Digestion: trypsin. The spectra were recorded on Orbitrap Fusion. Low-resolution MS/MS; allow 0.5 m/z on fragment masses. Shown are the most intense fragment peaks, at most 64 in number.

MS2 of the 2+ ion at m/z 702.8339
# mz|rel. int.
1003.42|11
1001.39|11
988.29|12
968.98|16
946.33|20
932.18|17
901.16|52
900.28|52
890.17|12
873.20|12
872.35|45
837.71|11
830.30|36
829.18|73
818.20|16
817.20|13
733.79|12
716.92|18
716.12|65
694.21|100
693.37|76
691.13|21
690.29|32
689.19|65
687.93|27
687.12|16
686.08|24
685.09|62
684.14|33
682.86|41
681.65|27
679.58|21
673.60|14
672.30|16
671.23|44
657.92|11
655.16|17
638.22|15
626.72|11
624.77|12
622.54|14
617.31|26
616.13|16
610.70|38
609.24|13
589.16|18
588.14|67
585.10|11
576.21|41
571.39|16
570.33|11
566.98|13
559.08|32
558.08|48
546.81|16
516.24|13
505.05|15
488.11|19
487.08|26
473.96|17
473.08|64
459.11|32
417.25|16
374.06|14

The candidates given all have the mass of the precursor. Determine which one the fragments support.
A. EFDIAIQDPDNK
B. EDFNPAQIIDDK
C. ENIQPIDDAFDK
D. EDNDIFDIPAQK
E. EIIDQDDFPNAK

Candidate A, EFDIAIQDPDNK. Matched b and y ion counts: 11 for A, 1 for B, 1 for C, 4 for D and 4 for E.

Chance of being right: 0.99
Peaks accounted for:
473.08  y4
588.14  y5
716.12  y6
829.18  y7
900.28  y8
638.22  y11^2
505.05  b4
576.21  b5
689.19  b6
817.20  b7
374.06  b3-H2O
487.08  b4-H2O
558.08  b5-H2O
671.23  b6-H2O
473.96  y4 iso1
589.16  y5 iso1
672.30  b6-H2O iso1
690.29  b6 iso1
830.30  y7 iso1